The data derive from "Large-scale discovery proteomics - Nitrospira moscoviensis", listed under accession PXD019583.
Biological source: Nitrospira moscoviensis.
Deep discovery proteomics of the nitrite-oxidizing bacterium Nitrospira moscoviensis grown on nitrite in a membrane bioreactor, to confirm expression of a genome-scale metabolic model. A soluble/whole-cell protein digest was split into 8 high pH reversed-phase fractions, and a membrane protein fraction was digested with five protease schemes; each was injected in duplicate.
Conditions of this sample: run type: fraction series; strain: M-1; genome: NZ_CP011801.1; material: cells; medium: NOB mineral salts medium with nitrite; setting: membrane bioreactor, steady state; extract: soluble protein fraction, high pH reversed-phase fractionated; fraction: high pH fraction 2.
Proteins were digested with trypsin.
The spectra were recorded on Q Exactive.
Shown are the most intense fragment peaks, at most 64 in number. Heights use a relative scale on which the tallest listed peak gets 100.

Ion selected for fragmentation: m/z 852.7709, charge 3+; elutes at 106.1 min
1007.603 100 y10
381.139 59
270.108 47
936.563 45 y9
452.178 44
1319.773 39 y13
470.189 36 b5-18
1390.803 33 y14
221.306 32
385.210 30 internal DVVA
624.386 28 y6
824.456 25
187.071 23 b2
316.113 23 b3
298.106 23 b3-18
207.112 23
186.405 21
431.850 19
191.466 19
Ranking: {"EGETAMDVVAYAAQIAAQLGAHVIK": 0.90}
PTMs: none | Formula: C112H182N30O36S | Theoretical neutral mass: 2555.3054 Da | Species: Nitrospira moscoviensis | Precursor neutral mass: 2555.291 Da | Residues the ladder does not order: E1-G2, T4-Y11, A13-I15, A17-L19, G20-K25